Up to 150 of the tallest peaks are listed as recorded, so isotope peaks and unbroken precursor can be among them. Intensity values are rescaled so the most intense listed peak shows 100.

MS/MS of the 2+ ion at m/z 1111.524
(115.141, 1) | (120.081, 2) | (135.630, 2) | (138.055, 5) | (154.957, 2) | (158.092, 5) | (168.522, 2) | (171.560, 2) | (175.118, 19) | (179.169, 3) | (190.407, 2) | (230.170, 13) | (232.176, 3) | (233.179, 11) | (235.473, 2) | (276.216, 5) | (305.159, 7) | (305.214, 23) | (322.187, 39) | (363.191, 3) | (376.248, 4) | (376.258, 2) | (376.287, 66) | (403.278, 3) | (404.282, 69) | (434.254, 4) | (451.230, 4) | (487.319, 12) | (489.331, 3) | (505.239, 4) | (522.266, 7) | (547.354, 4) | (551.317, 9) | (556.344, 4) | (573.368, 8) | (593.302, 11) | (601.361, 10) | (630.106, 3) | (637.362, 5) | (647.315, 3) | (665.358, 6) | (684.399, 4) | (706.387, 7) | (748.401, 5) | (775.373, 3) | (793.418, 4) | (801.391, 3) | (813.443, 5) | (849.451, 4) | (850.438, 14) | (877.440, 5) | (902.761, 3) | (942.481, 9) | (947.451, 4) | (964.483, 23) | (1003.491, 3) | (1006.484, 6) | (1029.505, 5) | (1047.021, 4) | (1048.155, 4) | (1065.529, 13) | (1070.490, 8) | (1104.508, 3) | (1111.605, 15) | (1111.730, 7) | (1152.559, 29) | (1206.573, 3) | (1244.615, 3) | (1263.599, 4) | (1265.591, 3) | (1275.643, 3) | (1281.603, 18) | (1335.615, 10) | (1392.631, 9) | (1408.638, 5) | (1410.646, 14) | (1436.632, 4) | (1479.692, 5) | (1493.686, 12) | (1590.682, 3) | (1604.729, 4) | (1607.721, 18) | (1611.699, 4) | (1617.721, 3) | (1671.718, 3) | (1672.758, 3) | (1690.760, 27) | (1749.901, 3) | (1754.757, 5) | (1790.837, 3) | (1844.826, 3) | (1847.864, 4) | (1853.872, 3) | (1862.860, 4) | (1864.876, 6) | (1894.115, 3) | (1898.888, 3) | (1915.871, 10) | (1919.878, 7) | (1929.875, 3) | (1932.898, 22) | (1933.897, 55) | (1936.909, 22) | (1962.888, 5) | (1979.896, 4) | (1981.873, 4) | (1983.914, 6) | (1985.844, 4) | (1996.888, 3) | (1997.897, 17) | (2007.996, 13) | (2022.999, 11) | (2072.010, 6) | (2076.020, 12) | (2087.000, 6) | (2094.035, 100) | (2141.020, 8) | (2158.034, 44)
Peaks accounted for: 175.118 y1+ +R, 322.187 y2+ +F, 451.230 y3+ +E, 522.266 y4+ +A, 593.302 y5+ +A, 706.387 y6+ +L, 793.418 y7+ +S, 850.438 y8+ +G, 964.483 y9+ +N, 1065.529 y10+ +T, 1152.559 y11+ +S, 1281.603 y12+ +E, 1410.646 y13+ +E, 1671.718 y15+ +NM[+15.9949], 404.282 b1+ +[+304.2071]-V, 551.317 b2+ +M[+15.9949], 665.358 b3+ +N, 158.092 y1-NH3+, 305.159 y2-NH3+, 505.239 y4-NH3+, 947.451 y9-NH3+, 1263.599 y12-H2O+, 1392.631 y13-H2O+, 1493.686 y14-CH4SO+, 1607.721 y15-CH4SO+, 1754.757 y16-CH4SO+, 487.319 b2-CH4SO+, 601.361 b3-CH4SO+, 748.401 b4-CH4SO+, 877.440 b5-CH4SO+, 1006.484 b6-CH4SO+, 1983.914 b16-CH4SO+, 376.287 a1+, 637.362 a3+, 120.081 immonium F, 305.214 whole tag
Best match: [+304.2071]-VM[+15.9949]NM[+15.9949]EESTNGSLAAEFR
Conf.: almost certain
Modified residues: a TMTpro tag on the N-terminus, oxidation on M2 and oxidation on M4
Elemental formula: C85[13C]7H149N23[15N]2O34S2
Explained intensity: 43%
Cleavages seen: 16 of 16
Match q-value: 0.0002
Source protein: Signal transducer and activator of transcription (Stat1, A0A087WSP5)
Order taken from the database: none

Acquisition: Source species: Mus musculus. Sample conditions: strain: C57BL/6J; genotype: wild type; mixed in run: ages 6, 15, 24 and 30 months. Peptides were generated by digestion with trypsin. The spectra were recorded on Orbitrap Fusion Lumos.